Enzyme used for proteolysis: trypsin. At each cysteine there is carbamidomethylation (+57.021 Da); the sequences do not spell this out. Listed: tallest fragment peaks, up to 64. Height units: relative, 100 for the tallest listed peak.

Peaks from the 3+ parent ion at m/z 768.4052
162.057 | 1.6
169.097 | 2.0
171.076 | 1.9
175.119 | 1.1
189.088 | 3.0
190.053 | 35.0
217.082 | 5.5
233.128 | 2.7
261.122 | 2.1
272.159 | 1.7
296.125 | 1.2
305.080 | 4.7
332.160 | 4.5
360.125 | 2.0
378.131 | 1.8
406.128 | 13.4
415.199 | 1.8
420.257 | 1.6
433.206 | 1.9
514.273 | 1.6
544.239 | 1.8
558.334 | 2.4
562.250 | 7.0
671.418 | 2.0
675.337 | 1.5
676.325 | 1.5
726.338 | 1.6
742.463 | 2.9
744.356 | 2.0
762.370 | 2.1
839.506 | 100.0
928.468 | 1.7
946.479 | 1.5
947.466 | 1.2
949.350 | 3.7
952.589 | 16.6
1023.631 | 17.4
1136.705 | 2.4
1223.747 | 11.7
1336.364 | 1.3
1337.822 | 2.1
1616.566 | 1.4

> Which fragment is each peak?
162.06 [a1], 169.10 [int(PA)], 175.12 [y1], 189.09 [int(DT-CO)], 190.05 [b1], 217.08 [int(DT)], 233.13 [int(PY-CO)], 261.12 [int(PY)], 272.16 [int(SIA)], 305.08 [b2], 332.16 [int(PYA)], 378.13 [a3], 406.13 [b3], 420.26 [y8^2], 433.21 [int(TPYA)], 558.33 [y5], 562.25 [int(PYATE)], 671.42 [y6], 675.34 [int(PYATEI)], 742.46 [y7], 839.51 [y8], 949.35 [b8-H2O], 952.59 [y9], 1023.63 [y10], 1136.71 [y11], 1223.75 [y12]

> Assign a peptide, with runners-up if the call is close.
(ac)-M(ox)DTPYATEISIAIPAIQLAAR 0.99

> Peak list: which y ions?
y1, y5, y6, y7, y8, y9, y10, y11 and y12.